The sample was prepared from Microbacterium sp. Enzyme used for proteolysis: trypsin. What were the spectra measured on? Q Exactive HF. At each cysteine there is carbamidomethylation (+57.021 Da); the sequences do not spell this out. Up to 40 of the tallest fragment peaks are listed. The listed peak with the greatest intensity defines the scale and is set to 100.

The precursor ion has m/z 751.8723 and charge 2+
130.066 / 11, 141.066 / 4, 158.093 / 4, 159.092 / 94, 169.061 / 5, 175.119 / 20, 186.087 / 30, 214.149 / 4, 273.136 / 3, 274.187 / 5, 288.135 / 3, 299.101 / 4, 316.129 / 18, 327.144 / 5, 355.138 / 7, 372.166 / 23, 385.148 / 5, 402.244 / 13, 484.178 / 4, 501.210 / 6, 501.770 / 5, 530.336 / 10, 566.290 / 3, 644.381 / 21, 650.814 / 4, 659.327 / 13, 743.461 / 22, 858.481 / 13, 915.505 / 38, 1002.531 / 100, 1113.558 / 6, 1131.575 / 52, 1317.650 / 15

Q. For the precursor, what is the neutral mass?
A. The m/z less the proton mass (1.00728), all multiplied by 2, is 1501.730 Da.

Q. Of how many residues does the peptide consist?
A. Residues: 13.

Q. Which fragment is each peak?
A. 175.119 = y1+ | 274.187 = y2+ | 402.244 = y3+ | 530.336 = y4+ | 644.381 = y5+ | 743.461 = y6+ | 858.481 = y7+ | 915.505 = y8+ | 1002.531 = y9+ | 501.770 = y9++ | 1131.575 = y10+ | 566.290 = y10++ | 1317.650 = y11+ | 659.327 = y11++ | 186.087 = b2+ | 372.166 = b3+ | 501.210 = b4+ | 1113.558 = y10-H2O+ | 650.814 = y11-NH3++ | 169.061 = b2-NH3+ | 355.138 = b3-NH3+ | 484.178 = b4-NH3+ | 158.093 = a2+ | 288.135 = int(WE-CO) | 316.129 = int(WE) | 159.092 = imm W

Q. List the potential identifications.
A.
1. ANWESGDVNKQVR: 99%

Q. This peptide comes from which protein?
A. ATP synthase subunit alpha (atpA, A0A147ESU5, Microbacterium testaceum), residues 192 to 204 (shared; other genes: 1).

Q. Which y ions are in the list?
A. y1, y2, y3, y4, y5, y6, y7, y8, y9, y10 and y11.

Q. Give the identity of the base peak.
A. At m/z 1002.531 the ion is y9+, which denotes the last 9 residues (SGDVNKQVR), charge 1+.